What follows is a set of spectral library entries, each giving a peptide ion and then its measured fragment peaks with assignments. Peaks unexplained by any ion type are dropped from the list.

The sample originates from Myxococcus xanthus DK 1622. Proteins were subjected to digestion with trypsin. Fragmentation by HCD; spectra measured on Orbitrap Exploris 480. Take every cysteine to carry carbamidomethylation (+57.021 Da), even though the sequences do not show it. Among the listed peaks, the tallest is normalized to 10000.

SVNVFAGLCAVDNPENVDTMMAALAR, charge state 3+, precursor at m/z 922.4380
  301.1505, 5986 = b3
  331.1429, 1130 = int. GLC
  341.1440, 1656 = int. NPE
  359.2405, 1737 = y3
  372.2253, 1627 = a4
  382.2080, 786 = y7++
  400.2204, 3621 = b4
  402.1801, 719 = int. AGLC
  430.2769, 2057 = y4
  440.2135, 588 = int. PENV
  446.1691, 668 = int. CAVD
  501.3217, 2018 = y5
  529.2816, 604 = b5-H2O
  530.2670, 586 = b5-NH3
  547.2864, 927 = b5
  555.2374, 799 = int. PENVD
  600.3146, 849 = b6-H2O
  601.3052, 832 = b6-NH3
  618.3244, 1006 = b6
  632.3550, 3301 = y6
  657.3389, 588 = b7-H2O
  675.3502, 672 = b7
  700.8356, 611 = y13-H2O++
  701.3318, 1013 = y13-NH3++
  709.8418, 3435 = y13++
  763.3960, 2133 = y7
  788.4346, 1256 = b8
  864.4435, 3210 = y8
  961.4556, 599 = y9-H2O
  979.4701, 10000 = y9
  989.4317, 548 = y18++
  1019.4937, 775 = b10
  1078.5393, 2981 = y10
  1175.5415, 792 = y11-NH3
  1192.5830, 4207 = y11
  1321.6179, 1078 = y12
  1347.6329, 840 = b13
  1401.6542, 1175 = y13-NH3
  1418.6775, 4980 = y13
  1532.7119, 842 = y14
  1647.7544, 1802 = y15
Certainty: 99%